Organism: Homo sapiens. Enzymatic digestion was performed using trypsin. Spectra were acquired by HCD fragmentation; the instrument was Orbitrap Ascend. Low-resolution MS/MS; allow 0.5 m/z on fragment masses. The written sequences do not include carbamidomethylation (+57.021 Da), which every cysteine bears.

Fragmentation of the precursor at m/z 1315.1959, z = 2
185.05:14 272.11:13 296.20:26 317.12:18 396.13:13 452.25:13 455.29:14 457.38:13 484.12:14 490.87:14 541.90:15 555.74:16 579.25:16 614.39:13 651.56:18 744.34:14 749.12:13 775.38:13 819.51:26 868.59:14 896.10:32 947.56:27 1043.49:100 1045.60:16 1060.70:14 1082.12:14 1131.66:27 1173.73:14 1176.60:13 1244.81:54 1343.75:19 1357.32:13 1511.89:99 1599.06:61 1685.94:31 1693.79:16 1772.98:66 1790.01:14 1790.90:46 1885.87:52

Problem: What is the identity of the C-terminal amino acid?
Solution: R, that is, arginine.

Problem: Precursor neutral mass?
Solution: By the relation M = (m/z − 1.00728) × 2, M is 2628.377 Da.

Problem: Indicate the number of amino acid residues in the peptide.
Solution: A total of 25 residues.

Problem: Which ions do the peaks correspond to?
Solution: 185.05 y1, 272.11 y2, 457.38 a5, 614.39 y5-NH3, 744.34 b7, 819.51 y7, 947.56 y8, 1043.49 y9-NH3, 1060.70 y9, 1131.66 y10, 1244.81 y11, 1343.75 y12, 1511.89 y14, 1599.06 y15, 1685.94 y16, 1772.98 y17, 1885.87 y18

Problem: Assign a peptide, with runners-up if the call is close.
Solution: {"GLGQECVLSSSPAVLALQTSLVFSR(+10.01)": "secure, 99%"}

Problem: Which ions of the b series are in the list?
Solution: b7.

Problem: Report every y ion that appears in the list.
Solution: y1, y2, y7, y8, y9, y10, y11, y12, y14, y15, y16, y17 and y18.

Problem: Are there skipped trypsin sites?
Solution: Zero missed sites.